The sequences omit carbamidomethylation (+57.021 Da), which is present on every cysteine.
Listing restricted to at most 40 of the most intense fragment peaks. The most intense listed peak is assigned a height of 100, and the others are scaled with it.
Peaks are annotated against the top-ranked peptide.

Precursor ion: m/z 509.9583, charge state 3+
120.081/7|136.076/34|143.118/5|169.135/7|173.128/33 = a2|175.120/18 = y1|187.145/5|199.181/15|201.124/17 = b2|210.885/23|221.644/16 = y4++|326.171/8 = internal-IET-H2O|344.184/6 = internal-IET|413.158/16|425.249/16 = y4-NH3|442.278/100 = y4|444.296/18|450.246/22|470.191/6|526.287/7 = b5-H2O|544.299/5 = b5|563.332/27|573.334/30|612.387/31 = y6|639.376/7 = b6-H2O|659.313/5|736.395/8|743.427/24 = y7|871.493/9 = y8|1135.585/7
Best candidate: TVIETIQMGIPVAR [high]
PTMs: none; Elemental formula: C67H118N18O20S; Monoisotopic mass: 1526.8490 Da; Precursor error: +2.6 ppm; Share of listed intensity explained: 56%; Protein: D-lactate dehydrogenase (cytochrome) (BruAb1_1405, Q57C99); Protein positions: 246-259; Residues whose order the peaks leave open: T1-V2, I3-T5, G9-I10, P11-A13

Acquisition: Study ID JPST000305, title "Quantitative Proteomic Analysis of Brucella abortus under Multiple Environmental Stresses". The sample was taken from Brucella abortus. The sample was digested using trypsin. MS instrument: Q Exactive.